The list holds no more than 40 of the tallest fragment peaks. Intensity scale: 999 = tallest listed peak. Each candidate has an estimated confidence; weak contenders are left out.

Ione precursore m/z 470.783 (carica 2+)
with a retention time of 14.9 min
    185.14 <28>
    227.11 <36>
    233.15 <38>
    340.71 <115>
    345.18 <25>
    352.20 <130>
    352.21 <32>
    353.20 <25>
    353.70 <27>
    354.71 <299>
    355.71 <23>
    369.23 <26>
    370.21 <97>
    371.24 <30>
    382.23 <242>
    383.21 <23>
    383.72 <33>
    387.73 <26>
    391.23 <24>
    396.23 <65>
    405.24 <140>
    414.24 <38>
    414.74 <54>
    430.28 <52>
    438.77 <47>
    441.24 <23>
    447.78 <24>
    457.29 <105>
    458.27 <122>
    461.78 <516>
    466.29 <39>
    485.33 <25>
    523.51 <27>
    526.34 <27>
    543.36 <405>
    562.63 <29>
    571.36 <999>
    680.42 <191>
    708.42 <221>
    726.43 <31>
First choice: SRTIIHTL [0.98]
PTMs: none; Chemical formula: C41H73N13O12; Matched intensity: 75%; Protein: Large ribosomal subunit protein uL22m (Mrpl22, Q8BU88); Protein's organism: Mus musculus; Precursor neutral mass: 939.551 Da
Ion assignments: [(227.11, "b2-NH3"), (233.15, "y2"), (345.18, "b3"), (352.20, "y3-H2O"), (354.71, "b6(2+)"), (370.21, "y3"), (396.23, "b7-H2O(2+)"), (405.24, "b7(2+)"), (430.28, "a4"), (441.24, "b4-NH3"), (458.27, "b4"), (461.78, "precursor-H2O(2+)"), (543.36, "a5"), (571.36, "b5"), (680.42, "a6"), (708.42, "b6")]

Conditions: Material from Mus musculus was analysed. The sample: material: kidney; extract: endogenous peptide extract. No enzymatic digestion preceded the measurement of these peptides. The instrument in this experiment was timsTOF HT.